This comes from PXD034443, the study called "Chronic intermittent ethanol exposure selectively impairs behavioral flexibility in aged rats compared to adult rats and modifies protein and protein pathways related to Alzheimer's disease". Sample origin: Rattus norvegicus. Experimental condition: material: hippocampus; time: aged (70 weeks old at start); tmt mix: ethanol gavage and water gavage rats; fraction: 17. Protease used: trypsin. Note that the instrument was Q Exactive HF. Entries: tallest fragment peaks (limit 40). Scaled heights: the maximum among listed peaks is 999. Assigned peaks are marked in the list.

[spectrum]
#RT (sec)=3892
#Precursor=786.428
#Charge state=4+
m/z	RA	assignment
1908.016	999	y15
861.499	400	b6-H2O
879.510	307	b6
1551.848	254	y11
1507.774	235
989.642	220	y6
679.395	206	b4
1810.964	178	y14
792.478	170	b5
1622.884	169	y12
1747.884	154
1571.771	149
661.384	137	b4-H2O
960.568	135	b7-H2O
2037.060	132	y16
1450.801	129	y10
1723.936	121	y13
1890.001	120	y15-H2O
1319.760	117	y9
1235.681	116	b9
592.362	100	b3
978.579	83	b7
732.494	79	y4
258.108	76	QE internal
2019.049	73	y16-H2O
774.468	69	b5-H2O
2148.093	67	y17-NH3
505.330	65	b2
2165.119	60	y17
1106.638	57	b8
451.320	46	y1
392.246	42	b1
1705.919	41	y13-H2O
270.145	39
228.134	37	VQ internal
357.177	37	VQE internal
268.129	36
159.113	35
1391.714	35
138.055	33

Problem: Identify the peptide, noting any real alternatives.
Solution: [+304.2071]-SISSLSVQEPSTATMTNDTRPLAK[+304.2071] (confident)

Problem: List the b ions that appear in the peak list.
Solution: b1, b2, b3, b4, b5, b6, b7, b8 and b9.

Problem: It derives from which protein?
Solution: Similar to human chromosome 1 open reading frame 198 (C19h1orf198, D3ZY47), residues 135 to 158.